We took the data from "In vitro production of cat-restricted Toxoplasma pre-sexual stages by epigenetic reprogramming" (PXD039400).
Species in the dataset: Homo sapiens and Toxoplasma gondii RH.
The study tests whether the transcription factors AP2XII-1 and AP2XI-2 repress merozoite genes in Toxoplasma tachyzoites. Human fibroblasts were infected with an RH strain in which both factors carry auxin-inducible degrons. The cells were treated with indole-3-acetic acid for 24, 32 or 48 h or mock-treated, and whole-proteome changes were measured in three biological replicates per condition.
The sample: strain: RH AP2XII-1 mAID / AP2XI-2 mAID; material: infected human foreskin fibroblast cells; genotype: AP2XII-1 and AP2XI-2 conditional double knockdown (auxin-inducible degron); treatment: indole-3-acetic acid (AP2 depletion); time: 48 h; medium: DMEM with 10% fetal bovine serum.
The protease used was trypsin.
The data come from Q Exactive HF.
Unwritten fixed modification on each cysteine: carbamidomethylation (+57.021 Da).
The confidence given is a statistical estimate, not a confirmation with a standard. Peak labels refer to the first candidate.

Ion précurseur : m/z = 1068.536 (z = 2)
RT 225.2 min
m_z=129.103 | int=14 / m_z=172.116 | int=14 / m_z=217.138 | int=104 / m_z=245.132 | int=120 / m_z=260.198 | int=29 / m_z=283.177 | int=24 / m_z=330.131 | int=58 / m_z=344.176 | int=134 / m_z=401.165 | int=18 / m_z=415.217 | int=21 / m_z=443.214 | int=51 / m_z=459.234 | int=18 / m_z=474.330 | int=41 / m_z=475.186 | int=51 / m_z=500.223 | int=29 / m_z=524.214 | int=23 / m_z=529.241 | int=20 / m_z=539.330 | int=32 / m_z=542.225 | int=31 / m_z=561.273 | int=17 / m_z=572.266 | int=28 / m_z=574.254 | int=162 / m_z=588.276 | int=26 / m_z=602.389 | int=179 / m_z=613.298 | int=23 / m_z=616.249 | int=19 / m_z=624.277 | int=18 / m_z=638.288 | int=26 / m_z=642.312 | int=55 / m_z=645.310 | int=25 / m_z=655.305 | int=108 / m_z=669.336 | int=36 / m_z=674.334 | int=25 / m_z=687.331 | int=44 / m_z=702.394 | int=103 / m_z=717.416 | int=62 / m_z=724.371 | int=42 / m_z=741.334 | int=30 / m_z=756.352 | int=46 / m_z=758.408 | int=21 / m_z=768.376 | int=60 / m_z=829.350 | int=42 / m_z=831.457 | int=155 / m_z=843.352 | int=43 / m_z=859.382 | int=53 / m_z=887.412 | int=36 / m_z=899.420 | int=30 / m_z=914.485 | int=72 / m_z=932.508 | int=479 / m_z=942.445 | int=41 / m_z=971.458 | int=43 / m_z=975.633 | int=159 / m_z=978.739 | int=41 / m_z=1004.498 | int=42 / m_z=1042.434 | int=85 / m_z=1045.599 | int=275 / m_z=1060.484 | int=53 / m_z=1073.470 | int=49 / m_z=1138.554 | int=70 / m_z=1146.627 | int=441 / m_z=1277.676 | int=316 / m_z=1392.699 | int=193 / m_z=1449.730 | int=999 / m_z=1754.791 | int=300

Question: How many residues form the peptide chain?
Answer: The peptide has 20 residues.

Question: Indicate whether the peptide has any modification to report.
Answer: No, none.

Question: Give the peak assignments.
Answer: 129.103: y1-H2O | 217.138: a2 | 245.132: b2 | 260.198: y2 | 330.131: VDD internal | 401.165: DDIG internal | 443.214: LVDD internal | 459.234: b4 | 474.330: y4 | 574.254: b5 | 602.389: y6 | 669.336: b6-H2O | 687.331: b6 | 717.416: y7 | 831.457: y8 | 859.382: b8 | 914.485: y9-H2O | 932.508: y9 | 1045.599: y10 | 1073.470: b10-H2O | 1146.627: y11 | 1277.676: y12 | 1392.699: y13 | 1449.730: y14

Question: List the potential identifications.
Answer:
#1 MLVDDIGDMTITNDGATILK - secure, 99%

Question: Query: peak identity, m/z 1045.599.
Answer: Ion y10 is the peak at m/z 1045.599: the last 10 residues (ITNDGATILK), charge 1+.

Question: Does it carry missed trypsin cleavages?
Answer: None.

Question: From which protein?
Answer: T-complex protein 1 subunit alpha (BN1205_025520, B9PHJ9, Toxoplasma gondii), residues 42 to 61.